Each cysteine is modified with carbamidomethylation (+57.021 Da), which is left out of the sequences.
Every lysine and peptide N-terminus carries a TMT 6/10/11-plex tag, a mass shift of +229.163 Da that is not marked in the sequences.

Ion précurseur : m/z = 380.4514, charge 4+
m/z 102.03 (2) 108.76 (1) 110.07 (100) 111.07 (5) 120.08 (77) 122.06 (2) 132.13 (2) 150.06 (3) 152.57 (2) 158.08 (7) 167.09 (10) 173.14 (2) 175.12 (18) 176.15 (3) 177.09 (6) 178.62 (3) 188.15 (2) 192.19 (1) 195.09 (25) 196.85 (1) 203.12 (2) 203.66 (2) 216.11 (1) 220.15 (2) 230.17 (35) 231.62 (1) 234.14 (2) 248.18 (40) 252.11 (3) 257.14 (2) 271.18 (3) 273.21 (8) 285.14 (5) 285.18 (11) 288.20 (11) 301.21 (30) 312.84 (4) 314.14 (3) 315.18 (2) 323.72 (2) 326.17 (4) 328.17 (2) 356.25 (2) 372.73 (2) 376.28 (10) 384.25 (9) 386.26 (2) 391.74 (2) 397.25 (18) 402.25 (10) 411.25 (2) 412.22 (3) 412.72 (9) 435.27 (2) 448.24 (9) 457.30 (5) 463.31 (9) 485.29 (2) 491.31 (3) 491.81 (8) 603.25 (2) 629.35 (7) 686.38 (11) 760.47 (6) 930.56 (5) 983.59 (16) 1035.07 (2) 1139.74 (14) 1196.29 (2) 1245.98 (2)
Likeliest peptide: AM(+15.99)TFHGHGFLR
Estimated confidence: 0.99
Precursor mass error: +0.0 ppm
Bond coverage: 8 of 10
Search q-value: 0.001
Source protein: Laminin subunit alpha-5 (LAMA5, O15230)
Precursor neutral mass: 1517.776 Da
Stretches of unproven order: T3-F4, H7-G8
Matched peaks: 110.07 -> imm H, 120.08 -> imm F, 167.09 -> int. HG-CO, 175.12 -> y1, 195.09 -> int. HG, 230.17 -> whole tag, 252.11 -> int. GHG, 257.14 -> int. FH-CO, 271.18 -> y2-NH3, 273.21 -> a1, 285.14 -> int. FH, 288.20 -> y2, 301.21 -> b1, 315.18 -> y5^2, 384.25 -> b2-CH4SO, 412.22 -> y7^2, 435.27 -> y3, 448.24 -> b2, 485.29 -> b3-CH4SO, 629.35 -> y5, 686.38 -> y6

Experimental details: Sample source (organism): Homo sapiens. Recorded for this sample: material: secretome (cell culture supernatant). The proteins had been digested by trypsin. The experiment used Q Exactive as its mass spectrometer.